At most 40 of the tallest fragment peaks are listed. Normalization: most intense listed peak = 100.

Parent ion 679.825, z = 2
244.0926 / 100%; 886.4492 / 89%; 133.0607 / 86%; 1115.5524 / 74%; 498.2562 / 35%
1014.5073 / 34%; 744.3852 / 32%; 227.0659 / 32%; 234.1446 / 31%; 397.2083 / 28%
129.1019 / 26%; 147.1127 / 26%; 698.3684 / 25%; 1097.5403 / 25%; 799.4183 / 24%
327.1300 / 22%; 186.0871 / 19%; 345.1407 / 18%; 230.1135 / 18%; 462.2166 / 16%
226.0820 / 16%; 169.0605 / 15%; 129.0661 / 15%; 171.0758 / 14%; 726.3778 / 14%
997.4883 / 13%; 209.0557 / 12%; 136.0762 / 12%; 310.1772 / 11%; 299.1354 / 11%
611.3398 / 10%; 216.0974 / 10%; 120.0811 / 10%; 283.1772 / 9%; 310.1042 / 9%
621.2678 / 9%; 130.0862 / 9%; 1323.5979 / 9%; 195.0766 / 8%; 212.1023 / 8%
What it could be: {"DQTQSTSLTYSK": "99%"}
Modified residues: none
Share of listed intensity explained: 69%
Cleavages seen: 10 of 11
Neutral mass: 1357.635 Da
Identified fragments:
- 129.1019: y1-H2O
- 130.0862: y1-NH3
- 136.0762: Imm-Y
- 147.1127: y1
- 212.1023: int(QT-H2O)
- 216.0974: a2
- 226.0820: b2-H2O
- 227.0659: b2-NH3
- 230.1135: int(QT)
- 234.1446: y2
- 244.0926: b2
- 327.1300: b3-H2O
- 345.1407: b3
- 397.2083: y3
- 498.2562: y4
- 611.3398: y5
- 698.3684: y6
- 799.4183: y7
- 886.4492: y8
- 997.4883: y9-NH3
- 1014.5073: y9
- 1097.5403: y10-H2O
- 1115.5524: y10

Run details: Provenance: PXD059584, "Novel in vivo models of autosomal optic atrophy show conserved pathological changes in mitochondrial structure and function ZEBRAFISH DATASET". The material is from Danio rerio. Sample details: material: larval heads. The sample was digested using trypsin. Note that the instrument was Q Exactive. Multiply charged fragments may be listed at their singly charged m/z, since the data were charge-deconvoluted.